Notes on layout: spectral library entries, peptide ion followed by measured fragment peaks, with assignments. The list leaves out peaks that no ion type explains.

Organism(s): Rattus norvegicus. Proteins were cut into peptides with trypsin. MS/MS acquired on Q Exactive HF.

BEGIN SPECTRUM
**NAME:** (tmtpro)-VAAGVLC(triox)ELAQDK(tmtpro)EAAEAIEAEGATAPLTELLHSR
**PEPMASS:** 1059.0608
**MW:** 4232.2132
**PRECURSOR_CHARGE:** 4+
- 305.214  6 tag ion
- 399.210  5 y3
- 404.283  41 b1
- 475.320  23 b2
- 546.357  25 b3
- 603.379  10 b4
- 625.378  4 y5
- 677.377  5 int(DK(tmtpro)E)
- 702.447  36 b5
- 748.414  6 int(DK(tmtpro)EA)
- 754.420  4 y6
- 815.531  44 b6
- 855.467  9 y7
- 948.505  7 b7-H2O
- 966.525  4 b7
- 968.551  5 y8
- 1065.605  100 y9
- 1095.569  18 b8
- 1136.644  25 y10
- 1208.651  14 b9
- 1237.691  33 y11
- 1279.689  11 b10
- 1308.729  9 y12
- 1365.748  28 y13
- 1476.783  4 y14-H2O
- 1494.793  14 y14
- 1565.825  13 y15
- 1694.869  10 y16
- 1955.078  5 b13
- 2155.151  5 b15
END SPECTRUM
Probability correct: 90%

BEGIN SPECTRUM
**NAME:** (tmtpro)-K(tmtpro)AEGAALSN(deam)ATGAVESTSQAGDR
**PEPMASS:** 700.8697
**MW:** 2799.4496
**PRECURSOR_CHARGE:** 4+
- 143.118  2 int(AV-CO)
- 159.076  3 int(TG)
- 171.076  1 int(ST-H2O)
- 171.113  1 int(AV)
- 175.119  9 y1
- 183.113  1 int(LS-H2O)
- 189.087  1 int(ST)
- 201.123  3 int(LS)
- 203.066  2 int(SN(deam))
- 212.103  2 int(ATG-H2O)
- 216.098  1 int(SQ)
- 229.118  3 int(VE)
- 230.113  3 int(ATG)
- 290.146  1 y2
- 298.138  2 int(LSN(deam)-H2O)
- 316.150  2 int(LSN(deam))
- 347.167  5 y3
- 387.186  1 int(ALSN(deam))
- 401.178  2 y4-NH3
- 418.204  9 y4
- 529.236  2 y5-NH3
- 546.263  5 y5
- 633.295  16 y6
- 716.332  1 y7-H2O
- 734.342  16 y7
- 737.516  2 b1
- 803.363  2 y8-H2O
- 804.351  1 y8-NH3
- 808.553  2 b2
- 821.374  43 y8
- 932.405  10 y9-H2O
- 937.596  5 b3
- 950.416  55 y9
- 994.617  6 b4
- 1031.472  3 y10-H2O
- 1037.658  3 a5
- 1049.485  22 y10
- 1065.654  33 b5
- 1108.696  4 a6
- 1118.681  1 b6-H2O
- 1120.522  5 y11
- 1136.691  100 b6
- 1159.529  2 y12-H2O
- 1177.543  12 y12
- 1221.780  3 a7
- 1249.775  63 b7
- 1278.591  4 y13
- 1308.813  1 a8
- 1318.796  10 b8-H2O
- 1336.807  30 b8
- 1433.824  9 b9-H2O
- 1451.834  86 b9
- 1494.876  2 a10
- 1504.862  3 b10-H2O
- 1522.871  39 b10
- 1595.923  2 a11
- 1605.908  20 b11-H2O
- 1623.918  21 b11
- 1662.929  35 b12-H2O
- 1680.939  35 b12
- 1723.983  5 a13
- 1733.966  7 b13-H2O
- 1751.976  32 b13
- 1851.043  2 b14
END SPECTRUM
Probability correct: 99%

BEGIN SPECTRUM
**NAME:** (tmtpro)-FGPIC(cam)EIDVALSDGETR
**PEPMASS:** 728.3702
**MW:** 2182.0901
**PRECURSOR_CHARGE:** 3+
- 120.081  59 Imm-F
- 158.092  7 y1-NH3
- 175.119  28 y1
- 276.166  19 y2
- 305.214  39 tag ion
- 452.283  17 b1
- 462.230  37 y4
- 509.304  47 b2
- 518.192  13 int(C(cam)EID)
- 577.258  11 y5
- 664.290  39 y6
- 691.448  20 a4
- 719.442  100 b4
- 777.373  40 y7
- 848.410  56 y8
- 879.472  25 b5
- 947.479  27 y9
- 1008.514  48 b6
- 1062.505  40 y10
- 1175.588  11 y11
- 1236.626  21 b8
- 1304.639  7 y12
END SPECTRUM
Probability correct: 99%